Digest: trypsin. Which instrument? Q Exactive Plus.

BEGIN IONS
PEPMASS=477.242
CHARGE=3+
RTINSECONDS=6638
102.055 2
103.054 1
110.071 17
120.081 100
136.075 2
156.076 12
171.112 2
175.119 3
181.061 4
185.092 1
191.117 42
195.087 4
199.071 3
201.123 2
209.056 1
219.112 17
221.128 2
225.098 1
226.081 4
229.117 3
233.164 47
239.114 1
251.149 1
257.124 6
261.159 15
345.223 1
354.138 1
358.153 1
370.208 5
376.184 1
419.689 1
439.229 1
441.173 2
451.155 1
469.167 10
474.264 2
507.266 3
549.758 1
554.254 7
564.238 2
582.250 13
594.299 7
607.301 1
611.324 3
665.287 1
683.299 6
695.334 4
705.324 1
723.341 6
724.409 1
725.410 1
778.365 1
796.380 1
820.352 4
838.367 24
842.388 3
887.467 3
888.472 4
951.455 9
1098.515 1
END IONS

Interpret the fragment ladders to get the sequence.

For precursor m/z 477.242 and charge 3+: neutral mass 1428.704 Da.

y-ion ladder, read starting at the C-terminus, from H2O plus a proton (19.018):
y1 156.076: +137.058 = H
y2 257.124: +101.048 = T
y3 370.208: +113.084 = L/I
y4 507.266: +137.058 = H
y5 594.299: +87.033 = S
y6 723.341: +129.042 = E
y7 838.367: +115.026 = D
y8 951.455: +113.088 = L/I
y9 1098.515: +147.060 = F
Spacing between the final y ion and MH+: 331.20 = a gap (residues unknown)

What the steps support is (331.20 Da)FLDESHLTH; they leave the rest open. Any L could be I.

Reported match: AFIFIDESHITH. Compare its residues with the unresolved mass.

AFI weighs 331.190, for the gap of 331.20.
Peptide mass: 1428.704 Da (calculated).

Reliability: very strong, 99%
Interpreted peaks: imm(F) 120.081, internal-FI-CO 233.164, a2 191.117, y7 838.367, b2 219.112, imm(H) 110.071, internal-FI 261.159, y1 156.076, internal-DESH 469.167, y8 951.455, y5 594.299, y2 257.124, y6 723.341, y3 370.208, y7-H2O 820.352, internal-ID 229.117, y4 507.266, internal-ID-CO 201.123, imm(E) 102.055, internal-FID 376.184, internal-HI 251.149, internal-ESH 354.138, y9 1098.515, internal-SHIT 439.229, y2-H2O 239.114, y9^2+ 549.758, internal-SH 225.098, y7^2+ 419.689, y6-H2O 705.324